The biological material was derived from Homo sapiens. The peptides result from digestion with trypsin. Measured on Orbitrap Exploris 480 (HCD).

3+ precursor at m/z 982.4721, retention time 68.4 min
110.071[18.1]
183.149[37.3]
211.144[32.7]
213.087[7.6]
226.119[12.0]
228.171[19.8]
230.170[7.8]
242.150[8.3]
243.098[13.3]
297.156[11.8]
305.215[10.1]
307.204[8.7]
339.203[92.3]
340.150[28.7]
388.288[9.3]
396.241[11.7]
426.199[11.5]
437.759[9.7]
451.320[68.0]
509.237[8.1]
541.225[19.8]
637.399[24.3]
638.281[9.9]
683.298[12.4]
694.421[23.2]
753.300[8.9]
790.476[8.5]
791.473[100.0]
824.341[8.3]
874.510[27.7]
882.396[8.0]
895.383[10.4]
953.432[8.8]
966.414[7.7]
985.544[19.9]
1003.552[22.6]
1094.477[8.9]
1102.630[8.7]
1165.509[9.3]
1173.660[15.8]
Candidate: (ac)-AEPLQPDPGAAEDAAAQAVET(ph)PGWK(tmtpro) (90%)
Modified residues: acetylation on the N-terminus, phosphorylation on T21 and a TMTpro tag on K25
Chemical formula: C120[13C]7H195N30[15N]2O46P
Calculated mass: 2944.3816 Da
Matched intensity: 77%
Protein match: Heme-binding protein 2 (HEBP2, Q9Y5Z4)
Position in protein: 2-26
Species: Homo sapiens
Order not shown by the fragments: A1-E2, L4-T21
Peak labels:
791.473  y4
339.203  y3-NH3++
451.320  y1
183.149  PL-CO internal
211.144  PL internal
340.150  b3
874.510  y5-H3PO4
637.399  y2
694.421  y3
1003.552  y6-H3PO4
541.225  PGAAED internal
1173.660  y8-H3PO4
243.098  b2
226.119  QP internal
297.156  PGAA internal
396.241  y4++
426.199  PGAAE internal
305.215  cleaved tag
437.759  y5-H3PO4++
1102.630  y7-H3PO4
242.150  LQ internal
509.237  PDPGAA internal
213.087  PD internal